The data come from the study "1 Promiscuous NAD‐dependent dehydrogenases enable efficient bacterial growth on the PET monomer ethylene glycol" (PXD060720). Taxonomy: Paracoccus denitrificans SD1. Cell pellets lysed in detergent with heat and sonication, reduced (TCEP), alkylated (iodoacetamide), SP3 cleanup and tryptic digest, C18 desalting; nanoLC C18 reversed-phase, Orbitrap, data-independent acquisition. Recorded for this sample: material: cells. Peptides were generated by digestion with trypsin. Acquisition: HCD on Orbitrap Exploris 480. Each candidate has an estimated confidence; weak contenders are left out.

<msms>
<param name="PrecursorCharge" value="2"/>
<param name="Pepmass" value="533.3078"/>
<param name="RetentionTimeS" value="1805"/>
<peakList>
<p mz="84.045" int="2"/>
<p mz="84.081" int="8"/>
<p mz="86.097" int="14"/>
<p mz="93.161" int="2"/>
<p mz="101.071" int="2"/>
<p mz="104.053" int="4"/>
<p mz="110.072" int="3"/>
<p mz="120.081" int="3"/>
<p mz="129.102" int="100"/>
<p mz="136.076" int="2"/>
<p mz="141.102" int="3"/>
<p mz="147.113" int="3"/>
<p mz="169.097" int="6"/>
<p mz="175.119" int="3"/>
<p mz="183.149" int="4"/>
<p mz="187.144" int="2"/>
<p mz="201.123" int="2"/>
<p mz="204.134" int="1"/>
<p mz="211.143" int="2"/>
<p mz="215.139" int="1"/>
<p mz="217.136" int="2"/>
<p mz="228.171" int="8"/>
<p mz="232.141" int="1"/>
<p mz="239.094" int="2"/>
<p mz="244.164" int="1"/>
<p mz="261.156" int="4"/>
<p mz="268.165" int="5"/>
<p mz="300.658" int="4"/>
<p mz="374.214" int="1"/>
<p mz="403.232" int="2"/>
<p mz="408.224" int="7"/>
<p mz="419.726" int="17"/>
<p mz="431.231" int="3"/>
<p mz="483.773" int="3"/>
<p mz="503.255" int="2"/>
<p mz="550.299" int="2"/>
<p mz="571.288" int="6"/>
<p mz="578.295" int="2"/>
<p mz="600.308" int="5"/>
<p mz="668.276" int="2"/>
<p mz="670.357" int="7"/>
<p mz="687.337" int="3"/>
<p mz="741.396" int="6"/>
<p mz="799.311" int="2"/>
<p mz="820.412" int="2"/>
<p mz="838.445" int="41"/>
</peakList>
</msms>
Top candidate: VKPAVYFGGK - almost certain, 99%
Modifications: none | Calculated monoisotopic mass: 1064.6019 Da | Precursor mass error: -0.8 ppm | Explained intensity: 75% | Cleavages seen: 9 of 9 | Neutral mass: 1064.601 Da
Explained peaks:
- immonium K-NH3, 84.081
- immonium F, 120.081
- y1-H2O, 129.102
- immonium Y, 136.076
- y1, 147.113
- y2, 204.134
- b2-NH3, 211.143
- b2, 228.171
- y3, 261.156
- PAV internal, 268.165
- b7^2, 403.232
- y4, 408.224
- y8^2, 419.726
- PAVY internal, 431.231
- y9^2, 483.773
- y5, 571.288
- PAVYF internal, 578.295
- y6, 670.357
- y7, 741.396
- y8, 838.445